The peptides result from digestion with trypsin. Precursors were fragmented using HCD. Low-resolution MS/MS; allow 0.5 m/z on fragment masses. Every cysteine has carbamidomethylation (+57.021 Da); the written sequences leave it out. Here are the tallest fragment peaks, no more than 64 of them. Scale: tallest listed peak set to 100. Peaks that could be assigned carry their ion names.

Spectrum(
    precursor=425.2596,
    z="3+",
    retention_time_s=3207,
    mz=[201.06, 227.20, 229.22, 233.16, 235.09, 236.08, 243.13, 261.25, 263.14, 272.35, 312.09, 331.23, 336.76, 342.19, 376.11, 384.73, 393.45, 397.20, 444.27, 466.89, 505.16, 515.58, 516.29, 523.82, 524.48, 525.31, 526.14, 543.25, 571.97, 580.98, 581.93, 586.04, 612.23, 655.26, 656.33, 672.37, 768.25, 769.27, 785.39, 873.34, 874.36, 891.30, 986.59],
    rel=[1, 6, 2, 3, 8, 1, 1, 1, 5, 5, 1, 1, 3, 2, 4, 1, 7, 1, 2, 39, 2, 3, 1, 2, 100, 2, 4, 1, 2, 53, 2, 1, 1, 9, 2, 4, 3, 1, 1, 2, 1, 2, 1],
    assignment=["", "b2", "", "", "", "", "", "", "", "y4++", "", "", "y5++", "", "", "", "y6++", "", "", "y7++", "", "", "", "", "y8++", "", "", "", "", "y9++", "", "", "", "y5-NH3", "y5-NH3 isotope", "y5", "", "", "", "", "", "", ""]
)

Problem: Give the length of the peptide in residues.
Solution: Peptide length = 10 residues.

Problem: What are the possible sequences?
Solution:
#1 LLDFIEVLRR: 99%

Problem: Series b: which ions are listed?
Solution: b2.